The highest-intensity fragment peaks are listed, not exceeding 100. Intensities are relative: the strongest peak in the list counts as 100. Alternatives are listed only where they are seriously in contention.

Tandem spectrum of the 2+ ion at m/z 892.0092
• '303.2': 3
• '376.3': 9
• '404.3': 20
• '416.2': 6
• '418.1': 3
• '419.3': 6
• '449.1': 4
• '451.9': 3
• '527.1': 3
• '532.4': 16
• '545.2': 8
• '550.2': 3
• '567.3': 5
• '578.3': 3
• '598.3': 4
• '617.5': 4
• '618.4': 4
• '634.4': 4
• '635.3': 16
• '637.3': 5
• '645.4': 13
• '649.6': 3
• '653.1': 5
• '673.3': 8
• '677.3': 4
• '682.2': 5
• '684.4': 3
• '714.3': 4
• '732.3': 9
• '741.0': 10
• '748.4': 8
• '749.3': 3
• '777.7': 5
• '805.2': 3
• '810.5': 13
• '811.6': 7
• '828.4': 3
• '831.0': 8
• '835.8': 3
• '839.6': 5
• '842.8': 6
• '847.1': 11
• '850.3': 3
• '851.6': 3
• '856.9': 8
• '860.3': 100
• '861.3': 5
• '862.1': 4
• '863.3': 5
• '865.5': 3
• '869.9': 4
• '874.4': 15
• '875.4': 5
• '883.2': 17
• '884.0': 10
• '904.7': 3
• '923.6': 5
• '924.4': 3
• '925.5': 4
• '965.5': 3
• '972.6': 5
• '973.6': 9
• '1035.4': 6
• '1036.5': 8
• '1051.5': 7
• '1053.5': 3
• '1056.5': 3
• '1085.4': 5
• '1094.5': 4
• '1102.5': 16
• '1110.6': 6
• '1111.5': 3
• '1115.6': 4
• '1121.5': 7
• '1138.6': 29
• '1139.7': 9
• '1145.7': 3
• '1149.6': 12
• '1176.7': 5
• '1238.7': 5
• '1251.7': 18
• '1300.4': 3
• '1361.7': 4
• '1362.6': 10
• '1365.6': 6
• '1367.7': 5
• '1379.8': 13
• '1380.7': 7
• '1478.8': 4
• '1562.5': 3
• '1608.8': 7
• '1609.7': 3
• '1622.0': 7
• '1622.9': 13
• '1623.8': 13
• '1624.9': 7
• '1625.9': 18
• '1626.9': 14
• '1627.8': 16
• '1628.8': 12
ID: (+304.21)-VQISQLHQEIQR
Assignment confidence: 99%
Calculated monoisotopic mass: 1782.0073 Da
Share of listed intensity explained: 47%
Precursor neutral mass: 1782.004 Da
Order not shown by the fragments: none
Ions assigned:
  303.2 y2
  376.3 a1
  404.3 b1
  416.2 y3
  532.4 b2
  545.2 y4
  645.4 b3
  673.3 y5
  732.3 b4
  741.0 b10^2+
  810.5 y6
  811.6 y6 iso1
  860.3 b5
  861.3 b5 iso1
  883.2 prec-18^2+
  923.6 y7
  973.6 b6
  1051.5 y8
  1110.6 b7
  1111.5 b7 iso1
  1138.6 y9
  1139.7 y9 iso1
  1238.7 b8
  1251.7 y10
  1361.7 y11-18
  1367.7 b9
  1379.8 y11
  1380.7 y11 iso1
  1608.8 b11
  1609.7 b11 iso1

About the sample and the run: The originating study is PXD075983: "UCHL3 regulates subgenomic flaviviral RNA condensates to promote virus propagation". This one is from Homo sapiens. Conditions of this sample: strain: HEK293; material: streptavidin pulldown of cell lysate; extract: biotinylated proteins (BASU proximity labelling, streptavidin enrichment); mixed conditions: ZIKV sfRNA-BoxB or control RNA motif, Zika virus or mock infection. The digesting enzyme was trypsin. Setup: Q Exactive HF, CID. Low-resolution MS/MS; allow 0.5 m/z on fragment masses.